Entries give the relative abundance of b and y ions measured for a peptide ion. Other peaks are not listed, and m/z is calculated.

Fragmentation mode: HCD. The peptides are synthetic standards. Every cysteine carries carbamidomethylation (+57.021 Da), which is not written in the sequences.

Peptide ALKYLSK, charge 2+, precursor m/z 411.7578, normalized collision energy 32
(147.113; 25)[y(1)] (185.128; 19)[b(2)] (234.145; 54)[y(2)]
(313.223; 4)[b(3)] (319.697; 21)[y(5)^2] (347.229; 36)[y(3)]
(376.239; 26)[y(6)^2] (476.287; 15)[b(4)] (510.292; 84)[y(4)]
(589.371; 7)[b(5)] (638.387; 100)[y(5)] (676.403; 3)[b(6)]
(751.471; 12)[y(6)]

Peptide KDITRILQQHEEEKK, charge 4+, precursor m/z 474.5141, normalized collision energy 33
(147.113; 56)[y(1)] (244.129; 4)[b(2)] (275.208; 32)[y(2)]
(307.685; 2)[b(5)^2] (331.671; 2)[y(5)^2] (357.213; 2)[b(3)]
(364.227; 1)[b(6)^2] (400.201; 14)[y(6)^2] (404.250; 7)[y(3)]
(411.907; 2)[b(10)^3] (420.769; 5)[b(7)^2] (454.921; 6)[b(11)^3]
(464.230; 1)[y(7)^2] (484.798; 12)[b(8)^2] (497.935; 5)[b(12)^3]
(513.614; 5)[y(12)^3] (528.259; 2)[y(8)^2] (533.293; 14)[y(4)]
(540.950; 7)[b(13)^3] (548.827; 7)[b(9)^2] (551.309; 23)[y(13)^3]
(583.648; 29)[b(14)^3] (584.801; 3)[y(9)^2] (589.651; 100)[y(14)^3]
(617.357; 4)[b(10)^2] (641.344; 2)[y(10)^2] (662.336; 21)[y(5)]
(681.878; 4)[b(11)^2] (746.399; 5)[b(12)^2] (769.918; 4)[y(12)^2]
(799.394; 7)[y(6)] (810.921; 15)[b(13)^2] (927.453; 1)[y(7)]
(1096.647; 2)[b(9)]

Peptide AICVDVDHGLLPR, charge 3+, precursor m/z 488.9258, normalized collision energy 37
(175.119; 15)[y(1)] (185.128; 19)[b(2)] (272.172; 37)[y(2)]
(345.159; 6)[b(3)] (346.714; 40)[y(6)^2] (385.256; 19)[y(3)]
(404.227; 17)[y(7)^2] (453.761; 16)[y(8)^2] (498.340; 16)[y(4)]
(511.275; 37)[y(9)^2] (555.361; 94)[y(5)] (560.809; 17)[y(10)^2]
(640.824; 15)[y(11)^2] (692.420; 100)[y(6)] (807.447; 49)[y(7)]
(906.516; 21)[y(8)] (1021.543; 56)[y(9)] (1120.611; 5)[y(10)]

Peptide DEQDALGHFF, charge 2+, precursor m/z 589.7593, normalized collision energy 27
(166.086; 100)[y(1)] (245.077; 38)[b(2)] (313.155; 33)[y(2)]
(373.135; 8)[b(3)] (467.725; 13)[y(8)^2] (507.220; 44)[b(9)^2]
(507.235; 44)[y(4)] (559.199; 8)[b(5)] (620.319; 28)[y(5)]
(691.356; 24)[y(6)] (806.383; 42)[y(7)] (934.442; 24)[y(8)]

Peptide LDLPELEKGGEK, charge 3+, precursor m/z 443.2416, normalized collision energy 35
(147.113; 10)[y(1)] (229.118; 26)[b(2)] (276.155; 1)[y(2)]
(333.177; 2)[y(3)] (342.202; 1)[b(3)] (380.714; 1)[y(7)^2]
(390.198; 10)[y(4)] (439.255; 1)[b(4)] (445.235; 4)[y(8)^2]
(493.761; 100)[y(9)^2] (518.293; 9)[y(5)] (550.303; 7)[y(10)^2]
(568.298; 1)[b(5)] (607.817; 3)[y(11)^2] (647.336; 9)[y(6)]
(760.420; 20)[y(7)] (889.463; 14)[y(8)] (986.515; 14)[y(9)]

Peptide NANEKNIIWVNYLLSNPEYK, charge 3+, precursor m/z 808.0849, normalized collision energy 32
(147.113; 21)[y(1)] (186.087; 17)[b(2)] (310.176; 42)[y(2)]
(392.701; 9)[b(7)^2] (429.173; 12)[b(4)] (439.219; 5)[y(3)]
(536.271; 98)[y(4)] (542.283; 42)[b(9)^2] (557.268; 7)[b(5)]
(591.817; 14)[b(10)^2] (648.838; 10)[b(11)^2] (650.314; 32)[y(5)]
(670.348; 7)[y(11)^2] (671.311; 22)[b(6)] (730.370; 35)[b(12)^2]
(737.346; 77)[y(6)] (784.395; 55)[b(7)] (850.430; 89)[y(7)]
(897.479; 100)[b(8)] (963.515; 64)[y(8)] (1083.558; 30)[b(9)]
(1126.578; 25)[y(9)] (1182.627; 11)[b(10)] (1240.621; 38)[y(10)]
(1296.670; 8)[b(11)] (1339.689; 6)[y(11)]

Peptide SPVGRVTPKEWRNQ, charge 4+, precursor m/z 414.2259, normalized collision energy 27
(147.076; 4)[y(1)] (185.092; 8)[b(2)] (249.145; 1)[b(5)^2]
(261.119; 1)[y(2)] (284.160; 1)[b(3)] (298.679; 1)[b(6)^2]
(302.154; 1)[y(4)^2] (349.203; 1)[b(7)^2] (366.675; 1)[y(5)^2]
(417.220; 5)[y(3)] (430.722; 1)[y(6)^2] (438.574; 1)[y(10)^3]
(457.581; 29)[y(11)^3] (465.261; 1)[b(12)^3] (479.249; 8)[y(7)^2]
(490.604; 100)[y(12)^3] (497.283; 1)[b(5)] (503.276; 1)[b(13)^3]
(522.955; 87)[y(13)^3] (526.298; 1)[b(10)^2] (529.773; 1)[y(8)^2]
(603.300; 17)[y(4)] (685.868; 6)[y(11)^2] (697.389; 1)[b(12)^2]
(697.399; 1)[b(7)] (732.342; 14)[y(5)] (735.402; 4)[y(12)^2]
(860.437; 1)[y(6)] (957.490; 1)[y(7)]

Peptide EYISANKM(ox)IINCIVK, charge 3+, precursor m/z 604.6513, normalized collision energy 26
(147.113; 8)[y(1)] (246.181; 2)[y(2)] (293.113; 14)[b(2)]
(519.296; 2)[y(4)] (567.822; 2)[y(9)^2] (624.844; 15)[y(10)^2]
(633.339; 25)[y(5)] (660.362; 15)[y(11)^2] (703.878; 100)[y(12)^2]
(746.423; 17)[y(6)] (760.420; 45)[y(13)^2] (806.404; 23)[b(7)]
(841.952; 3)[y(14)^2] (859.507; 8)[y(7)] (1006.542; 5)[y(8)]

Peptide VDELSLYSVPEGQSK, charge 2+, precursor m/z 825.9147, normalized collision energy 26
(147.113; 1)[y(1)] (215.103; 13)[b(2)] (234.145; 5)[y(2)]
(344.145; 33)[b(3)] (362.203; 1)[y(3)] (419.225; 8)[y(4)]
(457.229; 11)[b(4)] (497.746; 1)[y(9)^2] (544.261; 8)[b(5)]
(548.267; 2)[y(5)] (597.804; 1)[y(11)^2] (645.320; 100)[y(6)]
(654.346; 1)[y(12)^2] (657.345; 9)[b(6)] (718.867; 1)[y(13)^2]
(744.389; 18)[y(7)] (820.409; 4)[b(7)] (831.421; 41)[y(8)]
(907.441; 2)[b(8)] (994.484; 49)[y(9)] (1006.509; 1)[b(9)]
(1107.568; 16)[y(10)] (1194.600; 25)[y(11)] (1307.684; 4)[y(12)]
(1417.685; 1)[b(13)] (1436.727; 1)[y(13)] (1551.754; 1)[y(14)]

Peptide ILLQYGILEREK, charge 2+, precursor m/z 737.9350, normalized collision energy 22
(147.113; 8)[y(1)] (227.175; 44)[b(2)] (276.155; 4)[y(2)]
(340.259; 17)[b(3)] (432.257; 16)[y(3)] (468.318; 16)[b(4)]
(504.280; 2)[y(8)^2] (561.299; 12)[y(4)] (568.309; 32)[y(9)^2]
(624.851; 100)[y(10)^2] (631.381; 14)[b(5)] (664.882; 6)[b(11)^2]
(674.383; 24)[y(5)] (681.393; 25)[y(11)^2] (688.403; 6)[b(6)]
(787.467; 7)[y(6)] (801.487; 7)[b(7)] (844.489; 49)[y(7)]
(914.571; 5)[b(8)] (1007.552; 40)[y(8)] (1043.614; 6)[b(9)]
(1135.611; 22)[y(9)] (1199.715; 3)[b(10)] (1248.695; 13)[y(10)]
(1328.757; 6)[b(11)]

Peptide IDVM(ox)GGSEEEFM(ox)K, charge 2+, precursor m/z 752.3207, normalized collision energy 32
(147.113; 13)[y(1)] (229.118; 60)[b(2)] (294.148; 29)[y(2)]
(328.187; 44)[b(3)] (441.217; 27)[y(3)] (475.222; 11)[b(4)]
(570.259; 17)[y(4)] (588.731; 18)[y(10)^2] (638.265; 11)[y(11)^2]
(699.302; 18)[y(5)] (828.344; 12)[y(6)] (915.376; 15)[y(7)]
(972.398; 22)[y(8)] (1029.419; 100)[y(9)] (1063.425; 2)[b(10)]
(1176.455; 26)[y(10)] (1275.523; 2)[y(11)] (1390.550; 7)[y(12)]

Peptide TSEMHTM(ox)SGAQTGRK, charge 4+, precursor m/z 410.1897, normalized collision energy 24
(147.113; 4)[y(1)] (189.087; 21)[b(2)] (295.174; 8)[y(5)^2]
(359.204; 4)[y(7)^2] (360.235; 10)[y(3)] (402.720; 10)[y(8)^2]
(440.876; 17)[y(12)^3] (461.283; 28)[y(4)] (483.891; 30)[y(13)^3]
(512.901; 100)[y(14)^3] (526.761; 5)[y(10)^2] (589.342; 15)[y(5)]
(595.291; 10)[y(11)^2] (660.811; 5)[y(12)^2]